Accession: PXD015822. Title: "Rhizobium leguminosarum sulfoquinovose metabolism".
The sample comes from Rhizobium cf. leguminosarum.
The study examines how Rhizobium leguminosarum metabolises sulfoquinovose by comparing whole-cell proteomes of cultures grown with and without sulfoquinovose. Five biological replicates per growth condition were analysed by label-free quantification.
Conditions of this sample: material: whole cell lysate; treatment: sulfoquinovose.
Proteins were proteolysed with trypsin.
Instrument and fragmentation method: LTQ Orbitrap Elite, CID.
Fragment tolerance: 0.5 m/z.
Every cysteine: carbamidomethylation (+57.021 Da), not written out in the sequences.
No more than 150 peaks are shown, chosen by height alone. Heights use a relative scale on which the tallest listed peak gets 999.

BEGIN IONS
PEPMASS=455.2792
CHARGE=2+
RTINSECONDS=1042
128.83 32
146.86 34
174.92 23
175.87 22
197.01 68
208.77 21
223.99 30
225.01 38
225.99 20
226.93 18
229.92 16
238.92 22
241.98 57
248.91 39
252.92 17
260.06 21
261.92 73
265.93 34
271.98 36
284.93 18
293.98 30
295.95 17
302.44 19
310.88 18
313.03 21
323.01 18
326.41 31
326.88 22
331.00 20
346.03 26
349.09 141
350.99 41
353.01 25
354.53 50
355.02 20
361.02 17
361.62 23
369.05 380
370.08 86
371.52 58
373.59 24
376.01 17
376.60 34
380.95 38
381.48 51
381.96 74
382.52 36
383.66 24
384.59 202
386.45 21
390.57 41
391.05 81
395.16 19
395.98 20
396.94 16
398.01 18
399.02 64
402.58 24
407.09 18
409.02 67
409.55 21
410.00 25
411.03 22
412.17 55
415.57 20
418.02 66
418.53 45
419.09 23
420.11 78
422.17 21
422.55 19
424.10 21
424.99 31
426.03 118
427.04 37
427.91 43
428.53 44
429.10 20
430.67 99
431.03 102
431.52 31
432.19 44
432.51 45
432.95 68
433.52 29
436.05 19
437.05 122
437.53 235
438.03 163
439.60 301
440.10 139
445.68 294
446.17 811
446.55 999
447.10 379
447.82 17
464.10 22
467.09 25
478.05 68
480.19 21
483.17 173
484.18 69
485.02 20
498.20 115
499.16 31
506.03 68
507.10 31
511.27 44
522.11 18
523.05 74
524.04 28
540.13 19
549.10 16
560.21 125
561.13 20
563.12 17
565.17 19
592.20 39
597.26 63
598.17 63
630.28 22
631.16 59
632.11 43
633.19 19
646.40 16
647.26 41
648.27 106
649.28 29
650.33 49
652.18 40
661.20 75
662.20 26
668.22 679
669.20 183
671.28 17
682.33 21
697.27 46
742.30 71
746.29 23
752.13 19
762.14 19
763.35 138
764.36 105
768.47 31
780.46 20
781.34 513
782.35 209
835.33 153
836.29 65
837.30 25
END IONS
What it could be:
1) KIAVVHDK, 0.99
Molecular formula: C41H72N12O11
Calculated monoisotopic mass: 908.5444 Da
Cleavages seen: 7 of 7
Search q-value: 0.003
Measured neutral mass: 908.544 Da
Cleavage: one end was not made by the enzyme
Residues whose order the peaks leave open: none
Ion assignments: y_3 (399.02), y_4 (498.20), y_5 (597.26), y_6 (668.22), y_7 (781.34), y_7++ (391.05), b_3 (313.03), b_4 (412.17), b_5 (511.27), b_6 (648.27), b_7 (763.35), y_4-H2O (480.19), b_6-H2O (630.28), b_7-NH3 (746.29), prec-H2O++ (446.55), y_4 isotope (499.16), b_6 isotope (649.28), y_6 isotope (669.20), y_7 isotope (782.35)